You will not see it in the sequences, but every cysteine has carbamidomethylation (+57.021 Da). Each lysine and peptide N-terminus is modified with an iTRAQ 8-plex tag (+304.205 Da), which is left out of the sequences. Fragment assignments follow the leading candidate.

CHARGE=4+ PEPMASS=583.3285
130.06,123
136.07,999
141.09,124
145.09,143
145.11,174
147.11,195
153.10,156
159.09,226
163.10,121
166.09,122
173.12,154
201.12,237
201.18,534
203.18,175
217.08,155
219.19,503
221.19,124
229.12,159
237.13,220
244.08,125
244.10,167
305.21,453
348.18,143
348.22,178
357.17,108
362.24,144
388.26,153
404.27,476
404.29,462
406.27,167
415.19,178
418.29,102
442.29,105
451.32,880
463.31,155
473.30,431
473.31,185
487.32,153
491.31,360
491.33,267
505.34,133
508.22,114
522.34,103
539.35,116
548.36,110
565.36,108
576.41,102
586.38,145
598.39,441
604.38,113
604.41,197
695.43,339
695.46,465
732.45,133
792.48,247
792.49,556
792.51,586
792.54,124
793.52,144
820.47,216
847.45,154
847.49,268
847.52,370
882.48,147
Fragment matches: y1+ = 451.32, y4+ = 792.49, b1+ = 404.27, intact tag = 305.21, y2+ = 598.39, b2-H2O+ = 473.30, b2+ = 491.31, y3+ = 695.43, b5+ = 847.49, b3+ = 604.41, y3++ = 348.22, a2+ = 463.31, b3-H2O+ = 586.38, b4+ = 732.45, a3+ = 576.41
Proposed peptide: VSLQDLADTYQPPFK (near certain)
Molecular formula: C93[13C]14H168N24[15N]2O31
Calculated mass: 2329.2779 Da
Mass error: +3.0 ppm
Share of listed intensity explained: 33%
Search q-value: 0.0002
Order taken from the database: L6-Q11

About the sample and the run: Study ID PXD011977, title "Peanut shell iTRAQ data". The sample under study is from Arachis hypogaea. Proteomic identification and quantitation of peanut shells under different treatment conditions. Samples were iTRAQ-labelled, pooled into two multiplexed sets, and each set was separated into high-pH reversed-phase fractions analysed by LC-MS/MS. Sample details: run type: fraction series; material: shell; extract: high-pH reversed-phase peptide fraction; itraq channels: mixed treatment conditions. Digestion: trypsin. Instrument used: TripleTOF 5600.